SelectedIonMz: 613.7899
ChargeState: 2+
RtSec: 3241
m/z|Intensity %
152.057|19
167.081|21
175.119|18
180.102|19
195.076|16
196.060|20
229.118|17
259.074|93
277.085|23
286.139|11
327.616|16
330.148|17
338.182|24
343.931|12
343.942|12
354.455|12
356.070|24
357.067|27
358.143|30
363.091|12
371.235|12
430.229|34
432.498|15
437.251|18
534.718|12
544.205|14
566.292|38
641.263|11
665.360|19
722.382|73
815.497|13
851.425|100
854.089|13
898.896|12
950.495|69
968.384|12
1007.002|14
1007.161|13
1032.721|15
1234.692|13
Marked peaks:
175.119  y1+ +R
338.182  y2+ +Y
437.251  y3+ +V
566.292  y4+ +E
665.360  y5+ +V
722.382  y6+ +G
851.425  y7+ +E
950.495  y8+ +V
277.085  b2+ +EM(ox)
259.074  b2-H2O+
358.143  b3-H2O+
544.205  b5-H2O+
229.118  internal VE
286.139  internal VEG
Leading candidate: EM(ox)VEGVEVYR
Probability: 0.99
Modified residues: oxidation on M2 | Error: +0.3 ppm | Explained intensity: 57% | Cleavages seen: 8 of 9 | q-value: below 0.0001 | Protein: Cullin family profile domain-containing protein (CHLRE_17g734400v5, A0A2K3CR94) | Organism: Chlamydomonas reinhardtii | Order not shown by the fragments: E1-M2

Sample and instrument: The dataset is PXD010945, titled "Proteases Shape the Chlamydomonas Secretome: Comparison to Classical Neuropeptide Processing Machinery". Species sampled: Chlamydomonas reinhardtii. Recorded for this sample: material: soluble secretome of mating gametes; extract: SDS-PAGE gel slice, tryptic digest. Enzymatic digestion was performed using trypsin. Tandem mass spectra were obtained on Orbitrap Fusion.